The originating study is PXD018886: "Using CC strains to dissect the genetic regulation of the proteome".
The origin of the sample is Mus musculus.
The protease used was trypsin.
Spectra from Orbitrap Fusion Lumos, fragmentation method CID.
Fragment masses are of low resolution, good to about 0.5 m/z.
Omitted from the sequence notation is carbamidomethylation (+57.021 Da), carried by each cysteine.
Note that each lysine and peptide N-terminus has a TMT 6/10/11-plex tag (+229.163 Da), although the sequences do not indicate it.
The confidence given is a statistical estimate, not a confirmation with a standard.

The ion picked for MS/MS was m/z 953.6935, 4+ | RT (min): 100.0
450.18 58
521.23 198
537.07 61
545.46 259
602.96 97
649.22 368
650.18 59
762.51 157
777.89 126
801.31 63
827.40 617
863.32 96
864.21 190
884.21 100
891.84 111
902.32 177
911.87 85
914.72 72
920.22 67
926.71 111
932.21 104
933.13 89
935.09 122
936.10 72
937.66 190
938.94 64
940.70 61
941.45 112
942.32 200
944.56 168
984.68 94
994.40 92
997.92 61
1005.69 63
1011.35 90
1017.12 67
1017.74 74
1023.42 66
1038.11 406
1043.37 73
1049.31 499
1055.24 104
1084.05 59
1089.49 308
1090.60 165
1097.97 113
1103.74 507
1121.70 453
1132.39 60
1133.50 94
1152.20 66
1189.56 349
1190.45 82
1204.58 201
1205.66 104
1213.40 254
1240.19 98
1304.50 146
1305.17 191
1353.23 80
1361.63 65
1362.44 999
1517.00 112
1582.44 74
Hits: {"MM(ox)LPPECSHLLVEEYMGDTEDPETLQAQFR": "low, 55%", "M(ox)MLPPECSHLLVEEYMGDTEDPETLQAQFR": "low, 45%"}
The peaks do not settle the modification site.
Protein match: Pyrethroid hydrolase Ces2a (Ces2a, Q8QZR3)
Location: 378-407
Protein's organism: Mus musculus
Fragment annotation (best match): 450.18 -> y3 | 521.23 -> y4 | 649.22 -> y5 | 762.51 -> y6 | 863.32 -> y7 | 1089.49 -> y9 | 545.46 -> y9^2 | 1204.58 -> y10 | 602.96 -> y10^2 | 944.56 -> b6 | 777.89 -> b11^2 | 827.40 -> b12^2 | 891.84 -> b13^2 | 1038.11 -> b15^2 | 1103.74 -> b16^2 | 1132.39 -> b17^2 | 1189.56 -> b18^2 | 1240.19 -> b19^2 | 1304.50 -> b20^2 | 1362.44 -> b21^2 | 1582.44 -> b25^2 | 1353.23 -> b21-H2O^2 | 650.18 -> y5+i | 1090.60 -> y9+i | 1205.66 -> y10+i